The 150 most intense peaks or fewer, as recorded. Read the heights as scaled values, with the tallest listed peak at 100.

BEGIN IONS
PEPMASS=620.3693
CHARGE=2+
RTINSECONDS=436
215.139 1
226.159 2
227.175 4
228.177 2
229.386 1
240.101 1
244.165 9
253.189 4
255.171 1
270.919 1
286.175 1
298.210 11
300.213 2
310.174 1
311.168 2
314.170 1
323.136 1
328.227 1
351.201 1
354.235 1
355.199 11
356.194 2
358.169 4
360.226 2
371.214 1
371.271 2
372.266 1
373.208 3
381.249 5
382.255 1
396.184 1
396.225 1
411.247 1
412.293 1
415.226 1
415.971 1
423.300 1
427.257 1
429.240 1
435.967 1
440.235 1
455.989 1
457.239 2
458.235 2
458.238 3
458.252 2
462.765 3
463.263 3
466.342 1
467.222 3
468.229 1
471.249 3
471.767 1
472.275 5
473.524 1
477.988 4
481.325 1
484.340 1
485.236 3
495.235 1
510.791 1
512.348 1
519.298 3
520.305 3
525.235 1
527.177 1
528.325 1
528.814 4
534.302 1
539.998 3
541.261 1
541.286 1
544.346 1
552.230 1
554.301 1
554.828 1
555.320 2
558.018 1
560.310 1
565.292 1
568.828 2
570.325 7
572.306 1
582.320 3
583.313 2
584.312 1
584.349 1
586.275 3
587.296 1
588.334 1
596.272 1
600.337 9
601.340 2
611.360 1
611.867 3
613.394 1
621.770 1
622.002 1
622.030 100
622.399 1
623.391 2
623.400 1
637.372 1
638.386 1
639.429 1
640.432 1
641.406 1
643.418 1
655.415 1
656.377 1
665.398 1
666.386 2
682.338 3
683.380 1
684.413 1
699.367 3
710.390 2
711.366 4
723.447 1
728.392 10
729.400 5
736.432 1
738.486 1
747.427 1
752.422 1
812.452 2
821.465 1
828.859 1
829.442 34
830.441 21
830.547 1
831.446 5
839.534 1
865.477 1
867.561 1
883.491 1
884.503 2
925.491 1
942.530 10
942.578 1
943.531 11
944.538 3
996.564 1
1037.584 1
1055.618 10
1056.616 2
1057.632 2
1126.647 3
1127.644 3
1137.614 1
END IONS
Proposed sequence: LALLTQQVEPK
P(correct): 99%
Other contenders: none
Molecular formula: C56H98N14O17; Monoisotopic mass: 1238.7234 Da; Precursor mass error: +0.5 ppm; Explained intensity: 45%; Bonds covered: 9 of 10; Protein match: Alpha-L-arabinofuranosidase (CHGG_03608, Q2H846); Position in protein: 351-361; Organism: Chaetomium globosum; Neutral mass: 1238.724 Da; Order not shown by the fragments: P10-K11
Fragment assignments:
m/z 244.165: y2
m/z 298.210: b3
m/z 355.199: y3-H2O
m/z 356.194: y6-NH3++
m/z 373.208: y3
m/z 415.226: y7++
m/z 457.239: internal TQQV
m/z 462.765: y8-H2O++
m/z 463.263: y8-H2O++ iso1
m/z 471.767: y8++
m/z 472.275: y4
m/z 485.236: internal QQVE
m/z 512.348: b5
m/z 519.298: y9-H2O++
m/z 554.828: y10-H2O++
m/z 555.320: y10-NH3++
m/z 582.320: y5-H2O
m/z 583.313: y5-NH3
m/z 584.312: y5-NH3 iso1
m/z 600.337: y5
m/z 601.340: y5 iso1
m/z 611.360: prec-H2O++
m/z 611.867: prec-NH3++
m/z 622.399: b6-H2O
m/z 710.390: y6-H2O
m/z 711.366: y6-NH3
m/z 728.392: y6
m/z 729.400: y6 iso1
m/z 829.442: y7
m/z 830.441: y7 iso1
m/z 831.446: y7 iso2
m/z 925.491: y8-NH3
m/z 942.530: y8
m/z 943.531: y8 iso1
m/z 944.538: y8 iso2
m/z 996.564: b9
m/z 1037.584: y9-H2O
m/z 1055.618: y9
m/z 1056.616: y9 iso1
m/z 1126.647: y10
m/z 1127.644: y10 iso1

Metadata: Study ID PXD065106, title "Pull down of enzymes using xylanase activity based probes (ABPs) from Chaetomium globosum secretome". The sample comes from Chaetomium globosum. Secretome reacted with probe 3-Bio or DMSO, acetone precipitated, captured on streptavidin magnetic beads, washed, trypsin digested on beads, EvoTip, timsTOF HT LC-MS/MS. Enzymatic digestion was performed using trypsin. Instrument for these spectra: timsTOF HT.